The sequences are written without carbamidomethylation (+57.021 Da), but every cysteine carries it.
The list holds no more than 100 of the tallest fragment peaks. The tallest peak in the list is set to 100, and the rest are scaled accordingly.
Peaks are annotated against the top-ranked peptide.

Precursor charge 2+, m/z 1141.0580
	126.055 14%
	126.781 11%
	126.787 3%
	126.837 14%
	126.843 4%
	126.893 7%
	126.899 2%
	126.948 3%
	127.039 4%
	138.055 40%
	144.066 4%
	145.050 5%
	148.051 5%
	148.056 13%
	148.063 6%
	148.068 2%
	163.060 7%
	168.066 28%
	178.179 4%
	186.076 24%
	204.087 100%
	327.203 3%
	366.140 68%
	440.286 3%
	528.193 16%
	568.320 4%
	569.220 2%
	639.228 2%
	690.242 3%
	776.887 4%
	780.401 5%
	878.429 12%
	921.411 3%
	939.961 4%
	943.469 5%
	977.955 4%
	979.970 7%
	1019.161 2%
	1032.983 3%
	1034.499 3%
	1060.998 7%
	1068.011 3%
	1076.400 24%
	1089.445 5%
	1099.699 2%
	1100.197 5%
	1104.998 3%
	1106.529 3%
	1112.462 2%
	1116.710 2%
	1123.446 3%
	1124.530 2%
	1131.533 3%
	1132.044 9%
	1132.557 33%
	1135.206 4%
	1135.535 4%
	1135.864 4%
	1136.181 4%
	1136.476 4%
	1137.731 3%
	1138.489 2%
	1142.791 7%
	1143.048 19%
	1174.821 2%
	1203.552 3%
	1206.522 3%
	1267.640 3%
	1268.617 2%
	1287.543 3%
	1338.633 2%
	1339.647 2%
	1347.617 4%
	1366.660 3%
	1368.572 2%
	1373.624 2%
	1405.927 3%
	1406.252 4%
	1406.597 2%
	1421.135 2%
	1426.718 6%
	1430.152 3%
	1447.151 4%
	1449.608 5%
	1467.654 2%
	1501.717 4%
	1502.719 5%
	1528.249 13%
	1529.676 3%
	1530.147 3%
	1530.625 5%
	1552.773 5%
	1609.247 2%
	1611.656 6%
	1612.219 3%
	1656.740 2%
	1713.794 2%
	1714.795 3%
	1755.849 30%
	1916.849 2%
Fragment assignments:
568.320: y5
780.401: y7 +PD
943.469: y8 +Y
1347.617: y12
921.411: y16^2
977.955: y17^2 +I
1034.499: y18^2 +I
327.203: b3 +NVI
440.286: b4 +I
1338.633: b12
1501.717: b13 +Y
1713.794: b15 +PD
1068.011: b19^2
1467.654: y13-17
1132.044: precursor-18^2
1132.557: precursor-17^2
1339.647: b12 M+1
1502.719: b13 M+1
1714.795: b15 M+1
Best hit: NVIIWGNHSSTQ[Deamidated]YPDVNHAK
Confidence: 0.70

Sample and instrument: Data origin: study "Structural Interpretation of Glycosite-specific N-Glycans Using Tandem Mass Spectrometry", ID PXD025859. Digested with trypsin. Instrument: Orbitrap Fusion Lumos; fragmentation: HCD.